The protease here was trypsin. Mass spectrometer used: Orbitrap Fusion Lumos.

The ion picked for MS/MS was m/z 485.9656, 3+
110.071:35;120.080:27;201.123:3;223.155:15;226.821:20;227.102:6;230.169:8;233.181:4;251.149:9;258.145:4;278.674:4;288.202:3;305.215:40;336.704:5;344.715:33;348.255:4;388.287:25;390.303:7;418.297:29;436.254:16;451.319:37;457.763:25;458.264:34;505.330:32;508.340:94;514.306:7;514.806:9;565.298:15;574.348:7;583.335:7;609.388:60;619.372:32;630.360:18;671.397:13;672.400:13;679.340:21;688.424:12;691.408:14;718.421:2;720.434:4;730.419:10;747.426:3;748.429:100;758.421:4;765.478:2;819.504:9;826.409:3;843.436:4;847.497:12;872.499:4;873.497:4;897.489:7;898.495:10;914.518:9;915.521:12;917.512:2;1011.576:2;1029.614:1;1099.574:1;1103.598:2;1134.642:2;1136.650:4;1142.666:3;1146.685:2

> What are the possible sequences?
(tmtpro)-LSWGVTGK(tmtpro) (0.99)

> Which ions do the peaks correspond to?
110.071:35 ?;120.080:27 ?;201.123:3 int VT;223.155:15 ?;226.821:20 ?;227.102:6 ?;230.169:8 ?;233.181:4 ?;251.149:9 ?;258.145:4 int GVT;278.674:4 ?;288.202:3 ?;305.215:40 cleaved tag;336.704:5 ?;344.715:33 ?;348.255:4 ?;388.287:25 ?;390.303:7 a1;418.297:29 b1;436.254:16 ?;451.319:37 y1;457.763:25 ?;458.264:34 ?;505.330:32 b2;508.340:94 y2;514.306:7 ?;514.806:9 ?;565.298:15 ?;574.348:7 ?;583.335:7 ?;609.388:60 y3;619.372:32 ?;630.360:18 ?;671.397:13 ?;672.400:13 ?;679.340:21 ?;688.424:12 ?;691.408:14 b3;718.421:2 ?;720.434:4 a4;730.419:10 b4-H2O;747.426:3 ?;748.429:100 b4;758.421:4 ?;765.478:2 y5;819.504:9 a5;826.409:3 ?;843.436:4 ?;847.497:12 b5;872.499:4 ?;873.497:4 ?;897.489:7 ?;898.495:10 ?;914.518:9 ?;915.521:12 ?;917.512:2 ?;1011.576:2 ?;1029.614:1 ?;1099.574:1 ?;1103.598:2 ?;1134.642:2 ?;1136.650:4 ?;1142.666:3 ?;1146.685:2 ?
Likely co-fragmented peptide: (tmtpro)-MENFK(tmtpro)HLPEPFRIR, 5+, precursor 485.28. Ions: 288.202 is y2 | 565.298 is b2 | 679.340 is b3 | 688.424 is y5 | 826.409 is b4 | 914.518 is y7